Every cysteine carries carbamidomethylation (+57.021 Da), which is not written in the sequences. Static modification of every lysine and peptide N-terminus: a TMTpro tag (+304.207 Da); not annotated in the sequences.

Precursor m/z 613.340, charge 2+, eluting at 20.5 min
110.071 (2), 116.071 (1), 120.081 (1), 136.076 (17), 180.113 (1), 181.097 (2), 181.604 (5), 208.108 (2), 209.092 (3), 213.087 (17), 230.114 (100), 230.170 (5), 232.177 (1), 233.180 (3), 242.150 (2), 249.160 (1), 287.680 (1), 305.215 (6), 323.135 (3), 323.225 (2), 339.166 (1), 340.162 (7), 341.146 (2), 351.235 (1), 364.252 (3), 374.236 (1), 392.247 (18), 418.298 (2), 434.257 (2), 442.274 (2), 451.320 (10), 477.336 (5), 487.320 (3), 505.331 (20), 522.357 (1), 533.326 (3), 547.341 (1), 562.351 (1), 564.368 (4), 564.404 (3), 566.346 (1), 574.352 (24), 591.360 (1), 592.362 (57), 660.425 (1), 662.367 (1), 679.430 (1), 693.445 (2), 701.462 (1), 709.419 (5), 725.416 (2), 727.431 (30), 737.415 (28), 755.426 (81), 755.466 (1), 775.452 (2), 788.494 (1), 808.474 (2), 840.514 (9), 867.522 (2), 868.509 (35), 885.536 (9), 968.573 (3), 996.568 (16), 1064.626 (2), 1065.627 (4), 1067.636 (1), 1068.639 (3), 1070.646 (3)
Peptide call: SISYIQPN
P(correct): 0.98
Not ruled out: none
Calculated mass: 1224.6675 Da | Matched intensity: 82% | Bond coverage: 6 of 7 | From protein: Myeloid-associated differentiation marker (Myadm, O35682) | Residues: 276-283 | Taxon: Mus musculus | Measured neutral mass: 1224.665 Da | Residues the ladder does not order: P7-N8
Peaks accounted for: imm(Y) 136.076, y2-NH3+ 213.087, y2+ 230.114, internal IQ 242.150, tag ion 305.215, y3-H2O+ 340.162, y3-NH3+ 341.146, a1+ 364.252, b1+ 392.247, a2+ 477.336, b2-H2O+ 487.320, b2+ 505.331, a3+ 564.368, b3-H2O+ 574.352, b3+ 592.362, a4+ 727.431, b4-H2O+ 737.415, b4+ 755.426, a5+ 840.514, b5+ 868.509, a6+ 968.573, b6+ 996.568

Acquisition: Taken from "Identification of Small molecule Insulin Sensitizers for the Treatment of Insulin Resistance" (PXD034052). Sampled organism(s): Mus musculus. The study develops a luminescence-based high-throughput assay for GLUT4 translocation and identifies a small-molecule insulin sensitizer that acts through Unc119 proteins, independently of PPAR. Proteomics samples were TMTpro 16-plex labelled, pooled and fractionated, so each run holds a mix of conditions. The sample: multiplex: pooled TMTpro-16plex channels of mixed experimental conditions. For digestion, trypsin was used. Note that the data were acquired on Orbitrap Eclipse with HCD fragmentation.